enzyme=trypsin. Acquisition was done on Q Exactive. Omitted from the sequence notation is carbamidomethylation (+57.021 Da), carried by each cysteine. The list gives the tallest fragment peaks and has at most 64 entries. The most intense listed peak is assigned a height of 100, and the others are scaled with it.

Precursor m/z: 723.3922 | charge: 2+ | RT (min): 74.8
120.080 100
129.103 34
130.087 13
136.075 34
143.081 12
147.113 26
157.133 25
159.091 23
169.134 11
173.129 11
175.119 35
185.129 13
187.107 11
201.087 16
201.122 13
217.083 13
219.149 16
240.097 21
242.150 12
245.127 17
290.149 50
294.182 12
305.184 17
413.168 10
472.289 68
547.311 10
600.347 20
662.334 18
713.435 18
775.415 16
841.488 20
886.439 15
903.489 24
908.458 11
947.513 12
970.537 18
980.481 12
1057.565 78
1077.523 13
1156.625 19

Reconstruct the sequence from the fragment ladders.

The precursor is at m/z 723.3922, its charge is 2+, and its neutral mass is 1444.770 Da.

From a start of water plus a proton (19.018), the y ions read from the C-terminal end:
y1 175.119: +156.101 = R
y(n) 472.289: +297.170 = an unassigned stretch
y(n) 600.347: +128.058 = Q
y(n) 713.435: +113.088 = L/I
y(n) 841.488: +128.053 = Q
y(n) 970.537: +129.049 = E
y(n) 1057.565: +87.028 = S
y(n) 1156.625: +99.060 = V
From the end of the y ladder to the whole peptide (MH+): 289.15 = an unassigned stretch

b ions, from the N-terminus, starting at a proton (1.007):
b2 143.081: +142.074 = possibly A + A
b3 290.149: +147.068 = F

Together the steps give <142.074>FVSEQLQ<297.170>R, with each open stretch written as its mass. Each L may be isoleucine.

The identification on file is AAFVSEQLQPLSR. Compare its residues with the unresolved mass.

The gap of 142.074 is AA, calculated 142.074.
The gap of 297.170 is PLS, calculated 297.169.
The whole peptide comes to 1444.767 Da, against 1444.770 measured.

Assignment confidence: 99%
Annotated peaks:
m/z 175.119: y1 +R
m/z 472.289: y4 +PLS
m/z 600.347: y5 +Q
m/z 713.435: y6 +L
m/z 841.488: y7 +Q
m/z 970.537: y8 +E
m/z 1057.565: y9 +S
m/z 1156.625: y10 +V
m/z 143.081: b2 +AA
m/z 290.149: b3 +F
m/z 245.127: y2-NH3
m/z 173.129: LS-CO internal
m/z 187.107: VS internal
m/z 201.122: LS internal
m/z 217.083: SE internal
m/z 242.150: QL internal
m/z 120.080: imm. F